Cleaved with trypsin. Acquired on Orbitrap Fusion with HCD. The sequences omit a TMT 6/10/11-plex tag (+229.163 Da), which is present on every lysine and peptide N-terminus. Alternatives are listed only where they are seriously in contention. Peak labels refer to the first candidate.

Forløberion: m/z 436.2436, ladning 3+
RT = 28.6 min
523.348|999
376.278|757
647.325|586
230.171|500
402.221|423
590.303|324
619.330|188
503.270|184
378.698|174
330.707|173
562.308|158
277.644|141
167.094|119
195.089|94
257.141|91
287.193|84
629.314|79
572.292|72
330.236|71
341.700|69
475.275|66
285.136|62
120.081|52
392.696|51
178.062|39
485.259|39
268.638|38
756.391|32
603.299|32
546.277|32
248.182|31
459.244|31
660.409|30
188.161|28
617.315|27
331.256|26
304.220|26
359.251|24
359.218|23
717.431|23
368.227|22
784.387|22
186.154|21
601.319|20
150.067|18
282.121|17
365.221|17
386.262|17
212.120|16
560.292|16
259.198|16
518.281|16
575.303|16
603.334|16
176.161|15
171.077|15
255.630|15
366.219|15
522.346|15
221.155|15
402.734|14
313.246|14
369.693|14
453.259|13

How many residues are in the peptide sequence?
8 amino acid residues.

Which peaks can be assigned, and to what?
y1 (376.278), y2 (523.348), y3 (660.409), y3(2+) (330.707), y4 (717.431), y4(2+) (359.218), y5(2+) (402.734), y6(2+) (453.259), b1 (287.193), b2 (402.221), b3 (503.270), b4 (590.303), b5 (647.325), b6 (784.387), b6(2+) (392.696), y1-NH3 (359.251), b3-H2O (485.259), b4-H2O (572.292), b5-H2O (629.314), a1 (259.198), a3 (475.275), a4 (562.308), a5 (619.330), a6 (756.391), internal GH-CO (167.094), internal GH (195.089), internal HF-CO (257.141), internal SGH (282.121), internal HF (285.136), imm(F) (120.081), tag ion (230.171)

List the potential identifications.
- GDTSGHFK (99%)

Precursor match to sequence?
Theoretical m/z 436.2434; mass error +0.5 ppm.

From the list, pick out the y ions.
y1, y2, y3, y4, y5 and y6.